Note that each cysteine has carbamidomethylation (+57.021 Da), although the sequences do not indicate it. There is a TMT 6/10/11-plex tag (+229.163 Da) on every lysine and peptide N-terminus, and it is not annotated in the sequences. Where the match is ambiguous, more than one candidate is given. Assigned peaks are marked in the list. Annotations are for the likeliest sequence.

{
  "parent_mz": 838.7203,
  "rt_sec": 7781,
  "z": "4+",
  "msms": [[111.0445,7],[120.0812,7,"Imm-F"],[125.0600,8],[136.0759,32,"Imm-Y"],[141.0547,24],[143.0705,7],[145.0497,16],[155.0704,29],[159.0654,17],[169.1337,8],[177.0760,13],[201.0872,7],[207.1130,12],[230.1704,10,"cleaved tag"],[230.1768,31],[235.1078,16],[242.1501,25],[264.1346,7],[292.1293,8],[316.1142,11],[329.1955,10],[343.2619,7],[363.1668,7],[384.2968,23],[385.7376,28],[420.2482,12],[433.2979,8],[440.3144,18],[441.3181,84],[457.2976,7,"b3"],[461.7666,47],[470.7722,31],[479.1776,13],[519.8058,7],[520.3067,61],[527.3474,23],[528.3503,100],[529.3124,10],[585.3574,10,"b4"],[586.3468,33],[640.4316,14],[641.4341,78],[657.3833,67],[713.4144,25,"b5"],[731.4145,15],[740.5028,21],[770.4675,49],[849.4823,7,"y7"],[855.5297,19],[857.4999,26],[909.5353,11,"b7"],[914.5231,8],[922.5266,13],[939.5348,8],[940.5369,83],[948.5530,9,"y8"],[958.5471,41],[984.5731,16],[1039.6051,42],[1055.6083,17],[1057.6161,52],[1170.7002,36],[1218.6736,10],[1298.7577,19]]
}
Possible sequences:
1) AGVQQPVYATIGSGIVNTAFTVVSLFVVER, probability 60%

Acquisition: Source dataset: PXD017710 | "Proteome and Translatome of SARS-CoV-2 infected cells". Organism: Homo sapiens. Methanol/chloroform precipitation, urea lysis, LysC/trypsin digestion, C18 SepPak desalting, TMT labelling, pooling, high-pH reversed-phase fractionation (8 fractions); Q Exactive HF. Conditions of this sample: run type: fraction series; material: cells; fraction: 8. The proteins underwent trypsin digestion. Note that the data were acquired on Q Exactive HF with HCD fragmentation.